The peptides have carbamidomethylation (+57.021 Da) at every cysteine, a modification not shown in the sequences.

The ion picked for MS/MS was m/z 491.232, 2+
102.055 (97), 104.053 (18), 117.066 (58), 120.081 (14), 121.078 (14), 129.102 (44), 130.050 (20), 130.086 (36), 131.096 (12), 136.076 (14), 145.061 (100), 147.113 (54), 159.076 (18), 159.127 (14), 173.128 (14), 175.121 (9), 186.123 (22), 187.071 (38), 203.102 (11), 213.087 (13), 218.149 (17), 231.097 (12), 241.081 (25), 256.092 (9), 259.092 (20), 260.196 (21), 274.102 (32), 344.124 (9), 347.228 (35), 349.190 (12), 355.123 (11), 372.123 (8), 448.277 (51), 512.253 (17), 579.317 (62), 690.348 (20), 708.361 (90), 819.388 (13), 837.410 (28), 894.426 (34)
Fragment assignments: 102.055 immonium E; 104.053 immonium M; 117.066 a2; 129.102 y1-18; 130.086 y1-17; 145.061 b2; 147.113 y1; 159.076 int. GE-28; 187.071 int. GE; 231.097 int. EE-28; 241.081 int. EE-18; 256.092 b3-18; 259.092 int. EE; 260.196 y2; 274.102 b3; 347.228 y3; 448.277 y4; 579.317 y5; 690.348 y6-18; 708.361 y6; 819.388 y7-18; 837.410 y7; 894.426 y8
Best candidate: SGEEMTSLK [high, 99%]
Elemental formula: C39H68N10O17S
Explained intensity: 80%
Cleavages seen: 8 of 8

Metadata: The material is from Physcomitrium patens. Experimental condition: material: protonema; treatment: high light; time: 1 h; mixed genotypes: wild type background (plastid roGFP2 sensor line) and gr1 knockout. Digestion protease: trypsin. Mass spectrometer Q Exactive, fragmentation HCD.